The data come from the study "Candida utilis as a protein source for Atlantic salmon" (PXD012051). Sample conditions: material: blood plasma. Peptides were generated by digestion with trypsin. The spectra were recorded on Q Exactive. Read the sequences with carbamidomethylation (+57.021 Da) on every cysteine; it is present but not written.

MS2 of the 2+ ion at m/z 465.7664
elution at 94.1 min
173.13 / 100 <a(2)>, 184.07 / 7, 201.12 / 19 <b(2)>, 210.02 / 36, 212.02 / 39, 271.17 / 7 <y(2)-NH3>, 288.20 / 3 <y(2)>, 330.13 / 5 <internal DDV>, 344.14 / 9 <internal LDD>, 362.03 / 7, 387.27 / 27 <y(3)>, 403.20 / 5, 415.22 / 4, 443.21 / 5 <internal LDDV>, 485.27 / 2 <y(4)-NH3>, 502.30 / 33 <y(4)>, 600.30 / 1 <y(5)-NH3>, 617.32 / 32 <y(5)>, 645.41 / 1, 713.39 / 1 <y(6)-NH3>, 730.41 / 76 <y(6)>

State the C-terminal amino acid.
R = arginine.

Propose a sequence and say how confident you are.
SILDDVLR (99%)

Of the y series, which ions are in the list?
y2, y3, y4, y5 and y6.

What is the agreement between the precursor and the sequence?
Error in ppm: +0.1 (calculated m/z 465.7664).

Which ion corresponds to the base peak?
m/z 173.13 represents a(2), namely the first 2 residues (SI), charge 1+, minus CO.

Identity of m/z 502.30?
The ion y(4) gives the peak at m/z 502.30; it corresponds to the last 4 residues (DVLR), charge 1+.